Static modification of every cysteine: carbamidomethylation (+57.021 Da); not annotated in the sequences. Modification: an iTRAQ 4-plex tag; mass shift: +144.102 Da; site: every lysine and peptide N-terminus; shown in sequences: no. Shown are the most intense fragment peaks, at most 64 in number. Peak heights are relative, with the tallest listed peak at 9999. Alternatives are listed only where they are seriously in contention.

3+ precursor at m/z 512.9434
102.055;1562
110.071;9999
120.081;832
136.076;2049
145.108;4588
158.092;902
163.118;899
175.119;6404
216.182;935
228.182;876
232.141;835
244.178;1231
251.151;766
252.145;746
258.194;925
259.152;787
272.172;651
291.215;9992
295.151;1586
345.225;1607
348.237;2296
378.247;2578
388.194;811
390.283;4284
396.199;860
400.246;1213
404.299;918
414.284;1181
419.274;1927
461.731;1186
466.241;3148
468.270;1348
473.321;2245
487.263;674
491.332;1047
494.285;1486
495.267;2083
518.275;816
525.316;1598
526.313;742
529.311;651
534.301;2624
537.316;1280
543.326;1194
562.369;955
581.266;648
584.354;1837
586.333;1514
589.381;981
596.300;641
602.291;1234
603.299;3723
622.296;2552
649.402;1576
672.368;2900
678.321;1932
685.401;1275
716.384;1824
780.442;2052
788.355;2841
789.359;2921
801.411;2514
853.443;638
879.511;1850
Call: LSPTEEAQM(ox)VK
ID confidence: firm, 99%
Modifications: oxidation on M9 | Chemical formula: C60[13C]6H113N15[15N]2O22S | Calculated monoisotopic mass: 1535.8109 Da | Bond coverage: 8 of 10 | From protein: L-lactate dehydrogenase (Ldhal6b, Q8BVP2) | Protein's organism: Mus musculus | Observed mass: 1535.808 Da
Ions assigned: 102.055: immonium E | 145.108: whole tag | 258.194: b(1) | 291.215: y(1) | 345.225: b(2) | 390.283: y(2) | 414.284: a(3) | 473.321: y(3)-64 | 525.316: b(4)-18 | 537.316: y(3) | 543.326: b(4) | 672.368: b(5) | 801.411: b(6)

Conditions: Organism of origin: Mus musculus. Recorded for this sample: material: sperm; itraq mix: Cmtm4 knockout and wild type. Digest: trypsin. Run on Q Exactive.